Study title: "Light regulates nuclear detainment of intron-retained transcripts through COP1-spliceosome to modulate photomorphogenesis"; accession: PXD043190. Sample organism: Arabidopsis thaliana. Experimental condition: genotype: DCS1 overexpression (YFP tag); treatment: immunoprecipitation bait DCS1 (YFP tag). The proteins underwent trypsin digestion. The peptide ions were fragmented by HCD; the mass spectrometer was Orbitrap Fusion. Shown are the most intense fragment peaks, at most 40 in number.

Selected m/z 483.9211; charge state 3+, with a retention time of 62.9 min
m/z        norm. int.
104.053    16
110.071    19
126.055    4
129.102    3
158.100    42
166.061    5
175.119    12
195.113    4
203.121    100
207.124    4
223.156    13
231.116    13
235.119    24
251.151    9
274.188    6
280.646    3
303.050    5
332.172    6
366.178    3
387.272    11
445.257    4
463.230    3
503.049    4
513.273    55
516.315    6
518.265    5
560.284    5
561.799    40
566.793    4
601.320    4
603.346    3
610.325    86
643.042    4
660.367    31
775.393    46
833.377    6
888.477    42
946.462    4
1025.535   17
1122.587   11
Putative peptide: MVPPHIDGSEIVR, probability 99%
Formula: C63H104N18O19S
Monoisotopic mass: 1448.7446 Da
Explained intensity: 87%
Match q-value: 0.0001
Stretches of unproven order: M1-V2
Identified fragments:
203.121 a2
610.325 y11 2+
513.273 y9 2+
775.393 y7
888.477 y8
561.799 y10 2+
660.367 y6
235.119 internal-PH
110.071 H immonium
1025.535 y9
104.053 M immonium
231.116 b2
223.156 internal-HI-CO
175.119 y1
387.272 y3
1122.587 y10
251.151 internal-HI
274.188 y2
332.172 internal-PPH
516.315 y4
560.284 internal-PPHID
601.320 y11-H2O 2+
445.257 internal-PPHI
195.113 internal-PP
207.124 internal-PH-CO
463.230 internal-PHID
366.178 internal-HID
603.346 y5